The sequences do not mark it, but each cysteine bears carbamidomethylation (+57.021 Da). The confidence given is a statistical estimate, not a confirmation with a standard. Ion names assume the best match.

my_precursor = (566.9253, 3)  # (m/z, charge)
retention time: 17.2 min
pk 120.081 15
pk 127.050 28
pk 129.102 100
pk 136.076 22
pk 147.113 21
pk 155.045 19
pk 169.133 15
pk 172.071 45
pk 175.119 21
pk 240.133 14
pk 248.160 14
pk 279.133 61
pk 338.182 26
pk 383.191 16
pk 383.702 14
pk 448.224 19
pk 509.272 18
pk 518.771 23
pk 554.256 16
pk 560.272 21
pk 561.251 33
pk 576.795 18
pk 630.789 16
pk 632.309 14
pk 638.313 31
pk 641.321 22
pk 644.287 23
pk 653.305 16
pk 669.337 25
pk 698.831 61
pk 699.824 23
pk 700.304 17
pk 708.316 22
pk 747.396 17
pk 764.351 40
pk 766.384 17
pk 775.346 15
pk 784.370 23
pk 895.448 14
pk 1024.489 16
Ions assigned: {"imm F": 120.081, "y(1)-H2O": 129.102, "y(1)": 147.113, "b(2)-NH3": 155.045, "b(2)": 172.071, "y(2)": 248.160, "y(7)²⁺": 448.224, "y(4)": 509.272, "parent-NH3³⁺": 561.251, "y(9)²⁺": 576.795, "y(10)-H2O²⁺": 632.309, "y(5)": 638.313, "y(10)²⁺": 641.321, "y(11)²⁺": 698.831, "y(12)²⁺": 764.351, "y(7)": 895.448, "y(8)": 1024.489}
Leading candidate: GNMDEKEEKEFNTK
Estimated confidence: 99%
Close rivals: none close
PTMs: none | Theoretical neutral mass: 1697.7567 Da | Explained intensity: 51% | Source protein: Zinc finger protein 638 (ZNF638, Q14966) | Residues: 1305-1318 | Taxon: Homo sapiens | Neutral mass: 1697.754 Da

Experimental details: The sample comes from Homo sapiens. Recorded for this sample: method: label-free. The digest was prepared with trypsin. Fragmentation by HCD.